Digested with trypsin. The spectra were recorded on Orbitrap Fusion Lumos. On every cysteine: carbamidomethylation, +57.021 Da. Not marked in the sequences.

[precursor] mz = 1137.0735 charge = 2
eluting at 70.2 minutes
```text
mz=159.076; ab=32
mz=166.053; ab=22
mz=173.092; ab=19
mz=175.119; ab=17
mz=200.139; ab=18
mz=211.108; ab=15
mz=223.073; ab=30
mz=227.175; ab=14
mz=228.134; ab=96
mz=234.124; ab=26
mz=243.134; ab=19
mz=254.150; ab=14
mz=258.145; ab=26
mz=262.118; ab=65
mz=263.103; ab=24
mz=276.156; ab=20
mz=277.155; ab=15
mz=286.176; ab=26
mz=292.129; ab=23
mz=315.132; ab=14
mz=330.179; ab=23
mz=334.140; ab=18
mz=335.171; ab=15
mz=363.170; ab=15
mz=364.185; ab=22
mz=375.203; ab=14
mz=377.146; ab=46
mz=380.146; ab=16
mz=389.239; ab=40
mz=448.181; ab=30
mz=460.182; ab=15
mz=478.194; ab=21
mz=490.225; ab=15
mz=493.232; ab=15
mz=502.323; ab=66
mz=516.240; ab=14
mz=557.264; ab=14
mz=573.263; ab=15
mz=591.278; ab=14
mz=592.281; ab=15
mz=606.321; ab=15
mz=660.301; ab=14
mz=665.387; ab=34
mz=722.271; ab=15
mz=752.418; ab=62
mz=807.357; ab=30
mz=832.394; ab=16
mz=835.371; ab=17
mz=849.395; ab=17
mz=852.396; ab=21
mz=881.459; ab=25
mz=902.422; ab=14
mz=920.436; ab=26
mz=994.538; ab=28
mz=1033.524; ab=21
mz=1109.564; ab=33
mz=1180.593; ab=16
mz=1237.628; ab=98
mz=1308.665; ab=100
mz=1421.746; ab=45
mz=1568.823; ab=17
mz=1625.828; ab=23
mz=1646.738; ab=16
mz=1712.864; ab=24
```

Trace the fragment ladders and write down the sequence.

A precursor at m/z 1137.0735 with charge 2+ means a neutral mass of 2272.132 Da.

y series (read from the C-terminus; start 19.018, water plus a proton):
y2 276.156: +257.138 = perhaps E + K, or R + T (order unknown)
y3 389.239: +113.083 = L/I
y4 502.323: +113.084 = L/I
y5 665.387: +163.064 = Y
y6 752.418: +87.031 = S
y7 881.459: +129.041 = E
y8 994.538: +113.079 = L/I
y9 1109.564: +115.026 = a mass that would fit D
y10 1180.593: +71.029 = A
y11 1237.628: +57.035 = G
y12 1308.665: +71.037 = A
y13 1421.746: +113.081 = L/I
y14 1568.823: +147.077 = F
y15 1625.828: +57.005 = G
y16 1712.864: +87.036 = S
What remains between the final y ion and the whole peptide (MH+)? 560.28 = a gap of unknown composition

b series from the N-terminal end, starting value H+ (1.007):
b2 228.134: +227.127 = perhaps A + R, or L/I + N, or Q + V (order unknown)
b3 375.203: +147.069 = F
b4 490.225: +115.022 = D
b 852.396: +362.171 = a gap of unknown composition

From b 490.225, y 1712.864 and the neutral mass: 71.06 = A

So far the sequence reads {227.127}FDASGFLAGA{115.026}LESYLL{257.138}, with masses in place of the unread parts. Each L may be isoleucine.

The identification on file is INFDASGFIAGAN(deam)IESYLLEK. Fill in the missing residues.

- IN: calculated 227.127, observed 227.127
- N(deam): calculated 115.027, observed 115.026
- EK: calculated 257.138, observed 257.138
The whole peptide comes to 2272.126 Da, against 2272.132 measured.

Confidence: very high
What each peak is: 159.08 internal-AS | 200.14 a2 | 211.11 b2-17 | 227.18 internal-LL | 228.13 b2 | 234.12 internal-NF-28 | 243.13 internal-IE | 258.15 y2-18 | 262.12 internal-NF | 263.10 internal-FD | 276.16 y2 | 277.16 internal-YL | 292.13 internal-SGF | 315.13 internal-AGAN(deam) | 334.14 internal-FDA | 364.19 internal-SYL | 375.20 b3 | 377.15 internal-NFD | 380.15 internal-ESY | 389.24 y3 | 448.18 internal-NFDA | 490.23 b4 | 502.32 y4 | 665.39 y5 | 752.42 y6 | 835.37 b8-17 | 852.40 b8 | 881.46 y7 | 994.54 y8 | 1109.56 y9 | 1180.59 y10 | 1237.63 y11 | 1308.67 y12 | 1421.75 y13 | 1568.82 y14 | 1625.83 y15 | 1712.86 y16